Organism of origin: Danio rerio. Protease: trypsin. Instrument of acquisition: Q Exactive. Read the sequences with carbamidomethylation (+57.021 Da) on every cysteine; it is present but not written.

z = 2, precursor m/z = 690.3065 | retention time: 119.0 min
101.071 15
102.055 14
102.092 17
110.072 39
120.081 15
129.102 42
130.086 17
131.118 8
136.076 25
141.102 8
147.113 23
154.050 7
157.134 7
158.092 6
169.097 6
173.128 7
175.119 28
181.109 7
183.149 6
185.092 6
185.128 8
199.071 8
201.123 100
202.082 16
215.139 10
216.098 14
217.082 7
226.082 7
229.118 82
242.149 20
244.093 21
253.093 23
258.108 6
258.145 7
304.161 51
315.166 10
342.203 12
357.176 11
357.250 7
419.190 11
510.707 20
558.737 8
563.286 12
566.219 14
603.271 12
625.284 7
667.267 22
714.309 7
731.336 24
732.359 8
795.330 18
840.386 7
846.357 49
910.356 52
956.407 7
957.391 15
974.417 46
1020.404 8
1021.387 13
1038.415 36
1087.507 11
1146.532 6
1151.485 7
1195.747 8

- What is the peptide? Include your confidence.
  DLIQDQTM(ox)DER (99%)

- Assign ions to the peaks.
  101.071 = imm(Q) | 102.055 = imm(E) | 158.092 = y1-NH3 | 175.119 = y1 | 201.123 = a2 | 216.098 = int. QD-CO | 229.118 = b2 | 242.149 = int. IQ | 244.093 = int. QD | 304.161 = y2 | 342.203 = b3 | 357.176 = int. IQD | 419.190 = y3 | 510.707 = y8-H2O++ | 566.219 = y4 | 603.271 = y5-CH4SO | 667.267 = y5 | 731.336 = y6-CH4SO | 795.330 = y6 | 846.357 = y7-CH4SO | 910.356 = y7 | 974.417 = y8-CH4SO | 1020.404 = y8-H2O | 1021.387 = y8-NH3 | 1038.415 = y8 | 1087.507 = y9-CH4SO

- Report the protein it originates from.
  Pinin (pnn, Q66HU9), residues 129 to 139.

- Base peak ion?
  The m/z 201.123 peak is a2, meaning the first 2 residues (DL), charge 1+, minus CO.

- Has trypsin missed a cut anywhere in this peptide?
  Missed sites: 0.

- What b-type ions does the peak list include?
  b2 and b3.